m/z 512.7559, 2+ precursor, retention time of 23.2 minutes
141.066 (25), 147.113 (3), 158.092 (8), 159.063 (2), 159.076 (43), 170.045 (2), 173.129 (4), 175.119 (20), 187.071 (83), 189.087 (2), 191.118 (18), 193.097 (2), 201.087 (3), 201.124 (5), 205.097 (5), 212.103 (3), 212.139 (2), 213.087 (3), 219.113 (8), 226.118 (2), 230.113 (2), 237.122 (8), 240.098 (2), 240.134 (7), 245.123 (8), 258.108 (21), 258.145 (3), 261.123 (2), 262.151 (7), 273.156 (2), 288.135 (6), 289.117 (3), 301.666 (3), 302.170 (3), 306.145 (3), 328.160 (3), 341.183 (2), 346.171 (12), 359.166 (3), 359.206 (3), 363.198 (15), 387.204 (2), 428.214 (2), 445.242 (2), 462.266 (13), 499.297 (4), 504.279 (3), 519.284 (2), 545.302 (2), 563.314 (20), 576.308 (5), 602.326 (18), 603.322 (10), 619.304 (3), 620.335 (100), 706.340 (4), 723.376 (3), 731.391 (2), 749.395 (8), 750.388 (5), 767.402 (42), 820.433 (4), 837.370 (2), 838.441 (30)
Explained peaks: 620.335 -> y6; 187.071 -> b2; 159.076 -> a2; 767.402 -> y7; 838.441 -> y8; 258.108 -> b3; 563.314 -> y5; 175.119 -> y1; 191.118 -> AF-CO internal; 602.326 -> y6-H2O; 363.198 -> y3; 462.266 -> y4; 346.171 -> y3-NH3; 219.113 -> AF internal; 245.123 -> y2-NH3; 158.092 -> y1-NH3; 749.395 -> y7-H2O; 240.134 -> GTV-H2O internal; 262.151 -> y2; 288.135 -> FGT-H2O internal; 201.124 -> TV internal; 205.097 -> FG internal; 173.129 -> TV-CO internal; 820.433 -> y8-H2O; 306.145 -> FGT internal; 201.087 -> EA internal; 302.170 -> TVT internal; 301.666 -> y6-H2O++; 258.145 -> GTV internal; 240.098 -> b3-H2O; 545.302 -> y5-H2O; 230.113 -> a3; 189.087 -> TS internal; 445.242 -> y4-NH3; 273.156 -> y5-H2O++
Candidate peptides:
#1 GEAFGTVTSR 0.99
Modifications: none; Theoretical neutral mass: 1023.4985 Da; Precursor error: -1.2 ppm; Matched intensity: 82%; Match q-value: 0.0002; Source protein: Mitochondrial phosphate carrier protein 3, mitochondrial (MMYC01_202318, A0A175WEE4); Protein positions: 326-335; Neutral mass: 1023.497 Da; Peptide ends: one end was not made by the enzyme; Residues whose order the peaks leave open: G1-E2

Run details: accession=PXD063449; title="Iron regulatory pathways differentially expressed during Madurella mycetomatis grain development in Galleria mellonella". Derived from Madurella mycetomatis. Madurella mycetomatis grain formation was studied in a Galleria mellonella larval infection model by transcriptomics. The proteins had been digested by trypsin. The peptide ions were fragmented by HCD; the mass spectrometer was Q Exactive.